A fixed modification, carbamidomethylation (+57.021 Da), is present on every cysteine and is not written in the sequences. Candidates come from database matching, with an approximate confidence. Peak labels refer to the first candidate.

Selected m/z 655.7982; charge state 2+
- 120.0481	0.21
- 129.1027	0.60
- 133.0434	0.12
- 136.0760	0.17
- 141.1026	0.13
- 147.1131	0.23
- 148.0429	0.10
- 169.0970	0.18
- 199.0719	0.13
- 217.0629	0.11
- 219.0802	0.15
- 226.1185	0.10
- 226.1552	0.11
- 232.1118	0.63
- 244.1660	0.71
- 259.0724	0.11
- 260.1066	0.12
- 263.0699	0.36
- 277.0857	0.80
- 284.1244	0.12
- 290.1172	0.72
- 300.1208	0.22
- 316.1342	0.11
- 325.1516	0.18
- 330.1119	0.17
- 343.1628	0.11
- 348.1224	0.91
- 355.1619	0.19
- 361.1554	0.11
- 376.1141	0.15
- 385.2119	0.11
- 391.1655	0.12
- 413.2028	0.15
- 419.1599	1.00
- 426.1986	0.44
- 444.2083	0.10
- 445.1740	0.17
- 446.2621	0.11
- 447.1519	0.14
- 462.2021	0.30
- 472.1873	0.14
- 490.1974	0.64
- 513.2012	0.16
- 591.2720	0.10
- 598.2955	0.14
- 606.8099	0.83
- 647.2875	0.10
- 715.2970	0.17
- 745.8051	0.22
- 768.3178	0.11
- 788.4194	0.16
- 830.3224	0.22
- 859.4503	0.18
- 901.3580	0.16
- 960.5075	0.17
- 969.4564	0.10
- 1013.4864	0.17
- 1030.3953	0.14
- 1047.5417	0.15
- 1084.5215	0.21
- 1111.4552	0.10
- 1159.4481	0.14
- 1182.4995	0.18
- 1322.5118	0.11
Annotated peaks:
mz,ion
147.1131,y1
244.1660,y2
768.3178,y6
1111.4552,y9
1182.4995,y10
444.2083,b4
129.1027,y1-H2O
226.1552,y2-H2O
385.2119,y7-H3PO4(2+)
1013.4864,y9-H3PO4
1084.5215,y10-H3PO4
426.1986,b4-H2O
969.4564,b9-H3PO4
606.8099,precursor-H3PO4(2+)
647.2875,precursor-NH3(2+)
Likeliest peptide: KAEDVLEDS(ph)PK, probability 0.90
Chemical formula: C52H88N13O24P
Mass error: +1.2 ppm
Intensity explained: 26%
Cleavages seen: 6 of 10
Protein match: Heparin binding growth factor (HDGF, A0A8V1AE27)
Residues: 264-274
Protein's organism: Gallus gallus

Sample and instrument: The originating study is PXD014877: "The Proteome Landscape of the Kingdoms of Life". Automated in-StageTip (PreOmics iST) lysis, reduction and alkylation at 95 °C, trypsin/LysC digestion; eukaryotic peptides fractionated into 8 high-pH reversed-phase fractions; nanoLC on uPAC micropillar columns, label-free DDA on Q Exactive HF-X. Proteolysis was carried out with trypsin. Fragmented using HCD.